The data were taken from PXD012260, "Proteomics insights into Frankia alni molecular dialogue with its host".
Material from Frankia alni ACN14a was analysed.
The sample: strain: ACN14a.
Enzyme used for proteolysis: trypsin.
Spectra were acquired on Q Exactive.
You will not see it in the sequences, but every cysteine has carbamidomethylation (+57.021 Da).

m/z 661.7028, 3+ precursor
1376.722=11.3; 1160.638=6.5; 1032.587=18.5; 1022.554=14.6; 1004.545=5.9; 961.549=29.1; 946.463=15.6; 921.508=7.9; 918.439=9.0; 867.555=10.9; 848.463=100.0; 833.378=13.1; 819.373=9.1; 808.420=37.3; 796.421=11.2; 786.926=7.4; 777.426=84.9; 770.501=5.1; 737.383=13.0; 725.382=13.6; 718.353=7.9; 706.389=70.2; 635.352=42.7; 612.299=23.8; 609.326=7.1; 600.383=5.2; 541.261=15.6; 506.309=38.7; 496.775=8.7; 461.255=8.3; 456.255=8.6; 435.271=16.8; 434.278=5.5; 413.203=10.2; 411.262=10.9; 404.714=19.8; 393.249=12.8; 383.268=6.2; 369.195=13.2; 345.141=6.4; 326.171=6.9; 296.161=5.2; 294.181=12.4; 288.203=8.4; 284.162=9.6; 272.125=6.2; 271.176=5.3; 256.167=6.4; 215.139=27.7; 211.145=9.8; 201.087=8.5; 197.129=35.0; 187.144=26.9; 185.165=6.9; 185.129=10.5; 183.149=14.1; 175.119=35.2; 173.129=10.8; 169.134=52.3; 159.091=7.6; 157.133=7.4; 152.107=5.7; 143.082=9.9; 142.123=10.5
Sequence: LTPVPVSEQALAAAEAFLR
Confidence: 0.99
PTMs: none
Chemical formula: C90H147N23O27
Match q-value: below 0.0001
Precursor neutral mass: 1982.087 Da
Order not fixed by the main ion series: L1-T2, P3-V4, P5-V6, S7-E8
Annotated peaks: 143.082 (internal-AA) | 157.133 (internal-AL-CO) | 175.119 (y1) | 185.129 (internal-AL) | 187.144 (a2) | 197.129 (b2-H2O) | 201.087 (internal-AE) | 215.139 (b2) | 256.167 (internal-ALA) | 271.176 (y2-NH3) | 272.125 (internal-AAE) | 284.162 (internal-PVS) | 288.203 (y2) | 294.181 (b3-H2O) | 345.141 (internal-SEQ) | 383.268 (a4) | 393.249 (b4-H2O) | 411.262 (b4) | 413.203 (internal-PVSE) | 435.271 (y3) | 506.309 (y4) | 541.261 (internal-PVSEQ) | 609.326 (internal-PVPVSE) | 612.299 (internal-PVSEQA) | 635.352 (y5) | 706.389 (y6) | 777.426 (y7) | 786.926 (y15^2) | 848.463 (y8) | 961.549 (y9) | 1004.545 (b10-H2O) | 1022.554 (b10) | 1032.587 (y10) | 1160.638 (y11) | 1376.722 (y13)